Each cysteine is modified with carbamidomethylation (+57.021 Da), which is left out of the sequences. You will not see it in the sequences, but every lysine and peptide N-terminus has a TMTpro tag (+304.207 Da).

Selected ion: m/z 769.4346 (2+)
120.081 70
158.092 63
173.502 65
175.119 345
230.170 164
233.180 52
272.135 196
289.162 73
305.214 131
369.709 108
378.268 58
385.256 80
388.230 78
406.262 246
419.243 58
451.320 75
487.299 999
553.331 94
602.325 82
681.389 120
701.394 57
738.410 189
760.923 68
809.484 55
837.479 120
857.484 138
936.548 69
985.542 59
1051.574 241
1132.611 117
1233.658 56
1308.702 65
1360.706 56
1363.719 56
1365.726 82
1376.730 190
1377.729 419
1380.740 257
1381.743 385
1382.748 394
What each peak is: [(120.08, "imm F"), (158.09, "y1-NH3"), (175.12, "y1"), (272.14, "y2-NH3"), (289.16, "y2"), (305.21, "intact tag"), (378.27, "a1"), (388.23, "y3"), (406.26, "b1"), (487.30, "y4"), (553.33, "b2"), (602.33, "y5"), (681.39, "b3"), (701.39, "y6"), (738.41, "b4"), (760.92, "precursor-NH3++"), (809.48, "a5"), (837.48, "b5"), (857.48, "y8"), (936.55, "b6"), (985.54, "y9"), (1051.57, "b7"), (1132.61, "y10")]
Peptide: TFQGVVDVVNR (0.99)
Elemental formula: C62[13C]7H113N17[15N]2O20 | Calculated mass: 1536.8585 Da | Protein's organism: Rattus norvegicus | Measured neutral mass: 1536.855 Da | Order not shown by the fragments: none

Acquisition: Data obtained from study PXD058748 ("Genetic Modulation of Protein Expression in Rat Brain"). Sample: Rattus norvegicus. Conditions of this sample: material: whole brain. The enzyme used for digestion was trypsin. MS instrument: Orbitrap Fusion | fragmentation: HCD.